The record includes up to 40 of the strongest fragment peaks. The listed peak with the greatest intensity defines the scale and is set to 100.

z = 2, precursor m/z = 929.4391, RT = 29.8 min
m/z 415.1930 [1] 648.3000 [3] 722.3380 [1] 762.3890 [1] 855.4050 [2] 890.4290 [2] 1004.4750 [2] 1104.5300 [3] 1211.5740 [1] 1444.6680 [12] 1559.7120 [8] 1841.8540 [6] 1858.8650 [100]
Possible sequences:
- WLDPNEVNEISNANSR, 90%
Modified residues: none | Calculated mass: 1856.8653 Da | Error: -0.9 ppm | Share of listed intensity explained: 6% | Bond coverage: 4 of 15 | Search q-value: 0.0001 | Source protein: Ribosomal protein L19 (PDIGIT_LOCUS8184, A0A9W4XVW2) | Cleavage: one end was not made by the enzyme
Ions assigned: 415.1930 is b3, 648.3000 is y6, 722.3380 is y13++, 890.4290 is y8, 1004.4750 is y9

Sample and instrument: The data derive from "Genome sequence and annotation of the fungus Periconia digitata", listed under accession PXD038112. Organism of origin: Periconia digitata. Sample details: strain: Y3 (CNCM I-4278); material: mycelium. Digestion: trypsin. The data come from timsTOF Pro.